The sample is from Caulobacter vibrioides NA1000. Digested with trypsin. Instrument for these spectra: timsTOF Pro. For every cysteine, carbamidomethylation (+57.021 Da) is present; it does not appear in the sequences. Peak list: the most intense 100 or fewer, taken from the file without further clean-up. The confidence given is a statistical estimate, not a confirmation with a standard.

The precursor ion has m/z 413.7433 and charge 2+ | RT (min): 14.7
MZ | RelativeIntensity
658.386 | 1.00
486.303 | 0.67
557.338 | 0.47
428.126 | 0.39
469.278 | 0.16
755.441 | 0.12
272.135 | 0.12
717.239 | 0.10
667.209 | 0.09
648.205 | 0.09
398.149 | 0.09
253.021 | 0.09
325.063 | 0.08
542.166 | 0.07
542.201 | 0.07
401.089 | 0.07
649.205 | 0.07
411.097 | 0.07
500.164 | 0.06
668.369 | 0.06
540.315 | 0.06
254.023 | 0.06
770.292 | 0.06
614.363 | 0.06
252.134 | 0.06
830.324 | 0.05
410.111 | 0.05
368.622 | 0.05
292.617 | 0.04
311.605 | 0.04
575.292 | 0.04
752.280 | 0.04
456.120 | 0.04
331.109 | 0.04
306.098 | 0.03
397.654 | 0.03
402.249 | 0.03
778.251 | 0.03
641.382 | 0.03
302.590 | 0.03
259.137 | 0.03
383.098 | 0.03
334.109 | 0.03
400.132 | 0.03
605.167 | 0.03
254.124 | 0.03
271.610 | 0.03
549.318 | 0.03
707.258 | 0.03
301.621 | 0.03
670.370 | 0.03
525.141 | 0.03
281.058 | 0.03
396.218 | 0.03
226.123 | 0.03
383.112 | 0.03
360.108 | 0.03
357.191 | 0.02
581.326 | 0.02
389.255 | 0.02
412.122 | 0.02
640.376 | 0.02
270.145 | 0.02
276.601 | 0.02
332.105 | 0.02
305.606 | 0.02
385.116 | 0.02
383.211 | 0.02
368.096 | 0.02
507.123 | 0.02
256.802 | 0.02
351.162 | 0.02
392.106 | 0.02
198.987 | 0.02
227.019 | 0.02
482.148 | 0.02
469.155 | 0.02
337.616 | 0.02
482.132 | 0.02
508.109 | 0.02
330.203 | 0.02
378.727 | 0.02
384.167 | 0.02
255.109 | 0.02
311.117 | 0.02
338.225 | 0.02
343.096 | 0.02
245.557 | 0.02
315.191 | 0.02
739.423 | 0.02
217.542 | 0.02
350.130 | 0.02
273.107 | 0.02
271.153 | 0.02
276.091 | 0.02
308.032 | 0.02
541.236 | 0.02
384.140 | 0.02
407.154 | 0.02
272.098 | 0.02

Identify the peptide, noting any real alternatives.
APTAPLTR (prob. 99%)

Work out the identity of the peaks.
252.13 = b3-18, 259.14 = y2-17, 270.15 = b3, 389.26 = y3, 469.28 = y4-17, 486.30 = y4, 540.32 = y5-17, 557.34 = y5, 581.33 = int PTAPLT, 640.38 = y6-18, 658.39 = y6, 755.44 = y7

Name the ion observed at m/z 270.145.
m/z 270.145 is due to b3, that is, the first 3 residues (APT), charge 1+.

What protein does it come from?
TonB-dependent receptor (CCNA_03023, A0A0H3CAJ6), residues 178 to 185.

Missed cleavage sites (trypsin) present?
No missed sites.